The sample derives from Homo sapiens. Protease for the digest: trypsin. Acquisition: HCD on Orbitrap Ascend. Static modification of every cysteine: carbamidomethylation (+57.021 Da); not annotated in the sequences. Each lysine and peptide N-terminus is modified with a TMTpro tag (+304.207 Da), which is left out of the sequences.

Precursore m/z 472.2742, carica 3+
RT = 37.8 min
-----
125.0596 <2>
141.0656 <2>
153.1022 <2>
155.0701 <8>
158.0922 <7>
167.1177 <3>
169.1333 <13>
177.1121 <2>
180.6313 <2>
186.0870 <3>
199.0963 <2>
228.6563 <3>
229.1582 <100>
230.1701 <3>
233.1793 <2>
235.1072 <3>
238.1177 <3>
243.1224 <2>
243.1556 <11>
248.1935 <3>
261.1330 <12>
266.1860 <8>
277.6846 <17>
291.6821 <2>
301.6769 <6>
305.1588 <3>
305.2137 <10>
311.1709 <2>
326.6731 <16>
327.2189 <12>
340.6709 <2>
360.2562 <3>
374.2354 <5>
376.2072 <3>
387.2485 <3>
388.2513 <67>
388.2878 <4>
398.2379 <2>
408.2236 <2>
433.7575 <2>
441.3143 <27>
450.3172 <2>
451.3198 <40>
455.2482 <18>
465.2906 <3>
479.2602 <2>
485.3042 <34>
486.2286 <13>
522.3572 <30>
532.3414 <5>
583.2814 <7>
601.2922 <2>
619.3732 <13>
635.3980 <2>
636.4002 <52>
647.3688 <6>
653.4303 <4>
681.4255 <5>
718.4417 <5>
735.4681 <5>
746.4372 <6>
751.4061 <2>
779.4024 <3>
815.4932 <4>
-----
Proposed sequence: T[Phospho]PPVNAK
Match probability: 0.90
PTMs: phosphorylation on T1
Molecular formula: C48[13C]14H106N11[15N]4O19P
Calculated monoisotopic mass: 1413.7878 Da
Precursor mass error: +9.1 ppm
Share of listed intensity explained: 36%
Cleavages seen: 6 of 6
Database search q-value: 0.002
Order not shown by the fragments: none
Peak annotations:
-----
125.0596 <2> (?)
141.0656 <2> (?)
153.1022 <2> (?)
155.0701 <8> (?)
158.0922 <7> (?)
167.1177 <3> (?)
169.1333 <13> (?)
177.1121 <2> (?)
180.6313 <2> (?)
186.0870 <3> (?)
199.0963 <2> (?)
228.6563 <3> (?)
229.1582 <100> (?)
230.1701 <3> (?)
233.1793 <2> (?)
235.1072 <3> (?)
238.1177 <3> (?)
243.1224 <2> (?)
243.1556 <11> (?)
248.1935 <3> (?)
261.1330 <12> (?)
266.1860 <8> (?)
277.6846 <17> (?)
291.6821 <2> (?)
301.6769 <6> (?)
305.1588 <3> (?)
305.2137 <10> (intact tag)
311.1709 <2> (int. PVN)
326.6731 <16> (?)
327.2189 <12> (?)
340.6709 <2> (?)
360.2562 <3> (?)
374.2354 <5> (?)
376.2072 <3> (?)
387.2485 <3> (?)
388.2513 <67> (?)
388.2878 <4> (?)
398.2379 <2> (?)
408.2236 <2> (int. PPVN)
433.7575 <2> (?)
441.3143 <27> (?)
450.3172 <2> (?)
451.3198 <40> (y1)
455.2482 <18> (?)
465.2906 <3> (y6^2)
479.2602 <2> (int. PPVNA)
485.3042 <34> (b2-H3PO4)
486.2286 <13> (b1)
522.3572 <30> (y2)
532.3414 <5> (?)
583.2814 <7> (b2)
601.2922 <2> (?)
619.3732 <13> (y3-NH3)
635.3980 <2> (?)
636.4002 <52> (y3)
647.3688 <6> (?)
653.4303 <4> (?)
681.4255 <5> (b4-H3PO4)
718.4417 <5> (y4-NH3)
735.4681 <5> (y4)
746.4372 <6> (?)
751.4061 <2> (a4)
779.4024 <3> (b4)
815.4932 <4> (y5-NH3)
-----